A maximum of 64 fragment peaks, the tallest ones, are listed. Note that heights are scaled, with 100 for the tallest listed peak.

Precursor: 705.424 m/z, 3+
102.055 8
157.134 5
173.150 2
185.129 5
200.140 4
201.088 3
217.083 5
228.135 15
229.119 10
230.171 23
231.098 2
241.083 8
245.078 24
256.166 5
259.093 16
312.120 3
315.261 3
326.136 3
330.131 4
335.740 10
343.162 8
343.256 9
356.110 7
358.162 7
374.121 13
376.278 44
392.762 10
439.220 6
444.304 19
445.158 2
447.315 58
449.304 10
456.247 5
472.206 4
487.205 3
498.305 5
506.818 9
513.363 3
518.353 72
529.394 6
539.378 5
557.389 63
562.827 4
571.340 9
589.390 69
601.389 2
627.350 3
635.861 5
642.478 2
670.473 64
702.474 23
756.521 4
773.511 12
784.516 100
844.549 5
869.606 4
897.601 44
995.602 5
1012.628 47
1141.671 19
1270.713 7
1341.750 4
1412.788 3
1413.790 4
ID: [TMT6plex]-ITILNLDEEAALAAAK[TMT6plex] (secure, 99%)
PTMs: a TMT 6/10/11-plex tag on the N-terminus and a TMT 6/10/11-plex tag on K16
Elemental formula: C89[13C]8H166N20[15N]2O29
Monoisotopic mass: 2113.2400 Da
Intensity explained: 92%
Bonds covered: 15 of 15
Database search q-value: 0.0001
Protein: Extracellular solute-binding protein family 5 (Dhaf_1271, B8G1B3)
Stretches of unproven order: none
Ion assignments: 784.516 = b5, 518.353 = y3, 589.390 = y4, 670.473 = b4, 557.389 = b3, 447.315 = y2, 1012.628 = b7, 376.278 = y1, 897.601 = b6, 245.078 = int DE, 230.171 = whole tag, 702.474 = y5, 1141.671 = b8, 444.304 = b2, 259.093 = int EE, 228.135 = int LN, 374.121 = int DEE, 773.511 = y6, 229.119 = int LD, 343.256 = b1, 343.162 = int NLD, 241.083 = int EE-18, 102.055 = immonium E, 358.162 = int LDE, 1270.713 = b9, 356.110 = int DEE-18, 529.394 = a3, 185.129 = int AL, 539.378 = b3-18, 995.602 = b7-17, 217.083 = int DE-28, 456.247 = int LNLD, 157.134 = int AL-28, 256.166 = int AAL, 844.549 = y7, 1341.750 = b10, 1413.790 = b11 isotope, 869.606 = a6, 200.140 = int LN-28, 330.131 = int EEA, 756.521 = a5, 472.206 = int NLDE, 1412.788 = b11, 312.120 = int EEA-18, 315.261 = a1, 201.088 = int EA, 487.205 = int LDEE, 445.158 = int DEEA, 642.478 = a4, 231.098 = int EE-28

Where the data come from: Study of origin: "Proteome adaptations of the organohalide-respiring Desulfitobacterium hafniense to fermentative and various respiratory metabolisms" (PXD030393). Derived from Desulfitobacterium hafniense DCB-2. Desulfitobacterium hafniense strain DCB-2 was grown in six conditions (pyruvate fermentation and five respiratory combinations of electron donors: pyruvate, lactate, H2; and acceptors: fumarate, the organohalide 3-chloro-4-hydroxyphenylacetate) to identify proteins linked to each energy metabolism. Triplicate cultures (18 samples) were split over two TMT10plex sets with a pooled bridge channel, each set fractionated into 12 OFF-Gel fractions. Conditions of this sample: strain: DCB-2; material: cells; extract: OFF-Gel peptide fraction; fraction: 01. Cleaved with trypsin. MS/MS on Orbitrap Fusion Lumos, fragmentation by HCD.